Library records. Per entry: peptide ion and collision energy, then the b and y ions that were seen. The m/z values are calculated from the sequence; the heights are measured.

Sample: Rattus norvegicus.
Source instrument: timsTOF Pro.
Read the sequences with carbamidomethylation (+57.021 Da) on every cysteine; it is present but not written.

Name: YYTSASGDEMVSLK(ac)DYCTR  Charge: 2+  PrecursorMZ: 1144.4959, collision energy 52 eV
276.167=35 <y2>
327.134=37 <b2>
428.182=44 <b3>
436.197=24 <y3>
515.214=62 <b4>
586.251=26 <b5>
599.261=17 <y4>
673.283=5 <b6>
714.288=37 <y5>
730.304=45 <b7>
845.331=30 <b8>
884.393=100 <y6>
974.374=23 <b9>
997.477=29 <y7>
1084.509=59 <y8>
1105.414=25 <b10>
1183.578=12 <y9>
1204.483=31 <b11>
1291.515=10 <b12>
1314.618=16 <y10>
1443.661=26 <y11>
1558.688=19 <y12>
1615.709=25 <y13>
1702.741=11 <y14>

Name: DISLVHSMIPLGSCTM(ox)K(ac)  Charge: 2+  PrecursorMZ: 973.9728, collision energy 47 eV
316.150=59 <b3>
336.159=47 <y2>
429.234=29 <b4>
437.206=57 <y3>
528.303=62 <b5>
597.237=29 <y4>
665.362=70 <b6>
684.269=15 <y5>
741.291=54 <y6>
752.394=31 <b7>
854.375=68 <y7>
883.434=71 <b8>
951.427=100 <y8>
996.518=69 <b9>
1064.511=14 <y9>
1093.571=47 <b10>
1195.552=7 <y10>
1206.655=22 <b11>
1263.677=48 <b12>
1282.584=8 <y11>
1350.709=18 <b13>
1419.643=18 <y12>
1510.739=41 <b14>
1518.711=18 <y13>

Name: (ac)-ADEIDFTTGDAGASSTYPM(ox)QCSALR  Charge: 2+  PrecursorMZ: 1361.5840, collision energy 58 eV
288.203=59 <y2>
446.272=11 <y4>
586.235=96 <b5>
606.303=36 <y5>
733.304=100 <b6>
734.361=39 <y6>
881.397=42 <y7>
978.450=52 <y8>

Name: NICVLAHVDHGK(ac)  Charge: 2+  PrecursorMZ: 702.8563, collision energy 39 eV
383.204=74 <y3>
388.165=96 <b3>
487.233=59 <b4>
498.231=74 <y4>
597.299=35 <y5>
734.358=76 <y6>
805.395=78 <y7>
907.482=47 <b8>
918.479=100 <y8>
1017.548=82 <y9>
1159.568=26 <b10>
1177.578=28 <y10>

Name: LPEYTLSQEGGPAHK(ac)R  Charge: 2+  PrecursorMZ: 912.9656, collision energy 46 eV
340.187=56 <b3>
345.224=43 <y2>
482.283=46 <y3>
503.250=61 <b4>
604.298=30 <b5>
650.373=47 <y5>
707.395=71 <y6>
717.382=97 <b6>
764.416=37 <y7>
804.414=54 <b7>
893.459=87 <y8>
932.472=57 <b8>
1021.517=38 <y9>
1061.515=21 <b9>
1108.549=65 <y10>
1118.536=39 <b10>
1221.633=47 <y11>
1322.681=61 <y12>
1480.707=16 <b14>
1485.745=63 <y13>
1614.787=100 <y14>

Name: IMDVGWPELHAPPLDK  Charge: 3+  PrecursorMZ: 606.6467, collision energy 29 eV
360.159=100 <b3>
389.216=44 <y7^2>
558.806=58 <y10^2>
569.329=60 <y5>
640.366=30 <y6>
680.356=30 <y12^2>
787.404=49 <y14^2>
928.423=43 <b8>
1116.605=34 <y10>
1302.684=37 <y11>

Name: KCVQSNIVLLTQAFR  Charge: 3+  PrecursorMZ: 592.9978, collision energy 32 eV
322.187=42 <y2>
359.171=46 <b6^2>
393.224=61 <y3>
415.713=62 <b7^2>
424.753=39 <y7^2>
516.260=32 <b4>
521.283=85 <y4>
622.331=100 <y5>
628.855=61 <b11^2>
717.335=47 <b6>
735.415=64 <y6>
830.419=85 <b7>
848.499=100 <y7>
929.487=17 <b8>
947.567=22 <y8>
1042.571=28 <b9>
1155.655=6 <b10>

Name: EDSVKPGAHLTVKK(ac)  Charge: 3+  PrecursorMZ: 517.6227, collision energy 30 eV
245.077=12 <b2>
317.218=18 <y2>
332.109=25 <b3>
384.242=21 <y6^2>
416.287=17 <y3>
448.272=37 <y8^2>
461.225=9 <b9^2>
496.798=100 <y9^2>
517.334=35 <y4>
517.767=21 <b10^2>
559.272=27 <b5>
560.846=42 <y10^2>
568.291=33 <b11^2>
610.380=5 <y11^2>
630.419=18 <y5>
653.896=30 <y12^2>
656.325=17 <b6>
711.409=30 <y13^2>
767.477=10 <y6>
784.384=13 <b8>
838.515=12 <y7>
895.536=11 <y8>
921.442=14 <b9>
992.589=38 <y9>
1234.643=10 <b12>

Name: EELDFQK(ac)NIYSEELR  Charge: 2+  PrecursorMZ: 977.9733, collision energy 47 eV
259.092=62 <b2>
372.177=67 <b3>
417.246=46 <y3>
487.203=57 <b4>
546.288=42 <y4>
633.320=57 <y5>
634.272=8 <b5>
762.330=8 <b6>
796.384=100 <y6>
909.468=64 <y7>
932.436=41 <b7>
1023.511=57 <y8>
1046.479=31 <b8>
1159.563=37 <b9>
1193.616=22 <y9>
1321.675=28 <y10>
1322.626=48 <b10>
1468.743=8 <y11>
1538.701=57 <b12>
1583.770=18 <y12>

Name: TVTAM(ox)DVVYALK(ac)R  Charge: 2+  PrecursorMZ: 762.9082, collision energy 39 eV
201.123=10 <b2>
302.171=18 <b3>
345.224=10 <y2>
373.208=13 <b4>
458.309=14 <y3>
520.244=5 <b5>
529.346=34 <y4>
635.271=17 <b6>
692.409=100 <y5>
734.339=13 <b7>
791.477=78 <y6>
833.407=8 <b8>
890.546=32 <y7>
996.471=2 <b9>
1005.573=27 <y8>
1067.508=5 <b10>
1152.608=14 <y9>
1180.592=1 <b11>
1223.645=4 <y10>
1324.693=4 <y11>

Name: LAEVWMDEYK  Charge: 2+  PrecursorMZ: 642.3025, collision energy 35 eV
310.176=72 <y2>
314.171=79 <b3>
413.239=100 <b4>
439.219=53 <y3>
554.246=23 <y4>
599.319=53 <b5>
685.286=11 <y5>
845.386=70 <b7>
871.365=54 <y6>
970.434=72 <y7>
1099.476=55 <y8>
1170.514=44 <y9>